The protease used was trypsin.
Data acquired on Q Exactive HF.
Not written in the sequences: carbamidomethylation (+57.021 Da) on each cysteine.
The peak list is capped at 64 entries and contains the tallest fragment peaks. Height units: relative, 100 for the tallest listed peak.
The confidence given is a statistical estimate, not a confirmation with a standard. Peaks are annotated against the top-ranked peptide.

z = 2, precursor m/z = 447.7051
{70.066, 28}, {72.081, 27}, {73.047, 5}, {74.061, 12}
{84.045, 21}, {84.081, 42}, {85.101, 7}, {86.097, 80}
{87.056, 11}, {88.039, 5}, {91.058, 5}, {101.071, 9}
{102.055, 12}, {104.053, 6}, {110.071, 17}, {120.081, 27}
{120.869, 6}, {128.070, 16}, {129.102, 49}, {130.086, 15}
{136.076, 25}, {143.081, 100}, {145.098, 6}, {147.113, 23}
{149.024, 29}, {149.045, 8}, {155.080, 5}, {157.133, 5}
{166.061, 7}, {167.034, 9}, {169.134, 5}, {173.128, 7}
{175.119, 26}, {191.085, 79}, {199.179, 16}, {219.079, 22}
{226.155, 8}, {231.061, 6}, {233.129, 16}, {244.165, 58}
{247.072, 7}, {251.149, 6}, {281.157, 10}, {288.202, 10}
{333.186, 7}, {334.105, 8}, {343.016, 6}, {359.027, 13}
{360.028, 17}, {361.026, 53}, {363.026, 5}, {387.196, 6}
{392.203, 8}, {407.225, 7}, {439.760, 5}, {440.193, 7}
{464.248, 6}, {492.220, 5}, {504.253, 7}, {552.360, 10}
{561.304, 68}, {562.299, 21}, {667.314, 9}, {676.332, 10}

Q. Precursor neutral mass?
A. In daltons, 893.396, from (m/z − 1.00728) × 2.

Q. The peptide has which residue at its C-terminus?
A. K, that is, lysine.

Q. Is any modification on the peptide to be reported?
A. The answer is no.

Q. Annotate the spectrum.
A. y1 = 147.11; y2 = 244.17; y3 = 407.23; y4 = 464.25; y5 = 561.30; y5++ = 281.16; y6 = 676.33; b2 = 219.08; b3 = 334.11; y1-H2O = 129.10; y1-NH3 = 130.09; y2-H2O = 226.16; a2 = 191.09; immonium P = 70.07; immonium K-NH3 = 84.08; immonium D = 88.04; immonium M = 104.05; immonium Y = 136.08

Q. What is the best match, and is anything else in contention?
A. {"SMDPGYPK": "99%"}